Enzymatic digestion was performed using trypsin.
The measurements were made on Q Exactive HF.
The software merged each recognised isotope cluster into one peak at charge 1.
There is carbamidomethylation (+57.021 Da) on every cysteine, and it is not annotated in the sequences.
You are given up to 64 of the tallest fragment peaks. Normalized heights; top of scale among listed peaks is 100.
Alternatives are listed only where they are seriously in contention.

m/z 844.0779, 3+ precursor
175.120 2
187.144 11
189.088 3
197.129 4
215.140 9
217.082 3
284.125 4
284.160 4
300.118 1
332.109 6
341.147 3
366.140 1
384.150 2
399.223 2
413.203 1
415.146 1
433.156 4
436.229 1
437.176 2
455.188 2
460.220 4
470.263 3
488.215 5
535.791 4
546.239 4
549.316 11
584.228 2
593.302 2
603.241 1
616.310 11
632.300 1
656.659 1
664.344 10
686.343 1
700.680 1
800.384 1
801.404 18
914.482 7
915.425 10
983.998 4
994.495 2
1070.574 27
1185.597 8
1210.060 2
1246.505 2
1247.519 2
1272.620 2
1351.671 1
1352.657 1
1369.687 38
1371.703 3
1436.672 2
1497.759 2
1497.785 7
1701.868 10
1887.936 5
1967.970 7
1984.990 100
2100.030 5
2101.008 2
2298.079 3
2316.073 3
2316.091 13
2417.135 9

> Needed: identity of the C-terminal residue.
R, that is, arginine.

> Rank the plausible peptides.
ITSEDPGEGFKPSN[+0.9840]GVLHDLNFR - 99%

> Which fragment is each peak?
175.12 [y1], 436.23 [y3], 549.32 [y4], 664.34 [y5], 801.40 [y6], 914.48 [y7], 1070.57 [y9], 535.79 [y9^2], 1185.60 [y10], 593.30 [y10^2], 1272.62 [y11], 1369.69 [y12], 1497.79 [y13], 1701.87 [y15], 1887.94 [y17], 1984.99 [y18], 2100.03 [y19], 2316.09 [y21], 2417.14 [y22], 215.14 [b2], 546.24 [b5], 1351.67 [y12-H2O], 1352.66 [y12-NH3], 1967.97 [y18-NH3], 984.00 [y18-H2O^2], 2298.08 [y21-H2O], 197.13 [b2-H2O], 284.16 [b3-H2O], 413.20 [b4-H2O], 187.14 [a2], 189.09 [int. TS], 217.08 [int. SE], 284.13 [int. PGE], 300.12 [int. PSN[+0.9840]], 332.11 [int. SED], 341.15 [int. PGEG], 433.16 [int. TSED], 488.22 [int. PGEGF], 616.31 [int. PGEGFK]

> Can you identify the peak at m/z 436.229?
The peak at m/z 436.229 is y3: the last 3 residues (NFR), charge 1+.

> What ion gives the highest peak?
m/z: 1984.990 | Ion: y18 | Description: the last 18 residues (PGEGFKPSNGVLHDLNFR), charge 1+

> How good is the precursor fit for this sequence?
The m/z calculates to 844.0785, so the error is -0.7 ppm.